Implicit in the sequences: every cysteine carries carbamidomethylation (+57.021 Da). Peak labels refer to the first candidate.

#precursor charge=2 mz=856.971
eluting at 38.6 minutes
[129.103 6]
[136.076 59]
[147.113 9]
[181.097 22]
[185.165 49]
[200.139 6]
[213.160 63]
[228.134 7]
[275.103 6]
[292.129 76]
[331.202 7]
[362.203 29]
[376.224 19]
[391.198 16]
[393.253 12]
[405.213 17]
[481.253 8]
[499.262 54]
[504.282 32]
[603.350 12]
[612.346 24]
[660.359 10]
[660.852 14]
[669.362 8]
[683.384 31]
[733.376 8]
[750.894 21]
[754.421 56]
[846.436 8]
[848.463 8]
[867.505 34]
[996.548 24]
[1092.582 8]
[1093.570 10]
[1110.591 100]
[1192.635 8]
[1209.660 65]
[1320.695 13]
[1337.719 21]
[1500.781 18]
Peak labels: y1 +K (147.11); y3 +SQ (362.20); y4 +H (499.26); y5 +L (612.35); y6 +A (683.38); y7 +A (754.42); y8 +I (867.51); y9 +E (996.55); y10 +N (1110.59); y11 +V (1209.66); y12 +Q (1337.72); y12(2+) (669.36); y13 +Y (1500.78); y13(2+) (750.89); b2 +VL (213.16); b3 +Y (376.22); b4 +Q (504.28); b5 +V (603.35); b7 +NE (846.44); y1-H2O (129.10); y4-H2O (481.25); y10-H2O (1092.58); y10-NH3 (1093.57); y11-NH3 (1192.64); y12-NH3 (1320.70); y12-H2O(2+) (660.36); y12-NH3(2+) (660.85); a2 (185.17); prec-NH3(2+) (848.46); int QV-CO (200.14); int QV (228.13); int YQ (292.13); int YQV (391.20); int LYQ (405.21); imm Y (136.08)
Leading candidate: VLYQVNEIAALHSQK
Confidence in the match: 99%
Elemental formula: C77H125N21O23
Calculated monoisotopic mass: 1711.9257 Da
Explained intensity: 94%
Cleavages seen: 12 of 14
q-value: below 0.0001
Precursor neutral mass: 1711.927 Da
Order not shown by the fragments: V1-L2, S13-Q14

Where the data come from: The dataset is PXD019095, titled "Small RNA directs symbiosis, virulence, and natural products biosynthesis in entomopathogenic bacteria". Sample source (organism): Photorhabdus laumondii. Peptides were produced with trypsin as the protease. The mass spectrometer used for acquisition was Q Exactive.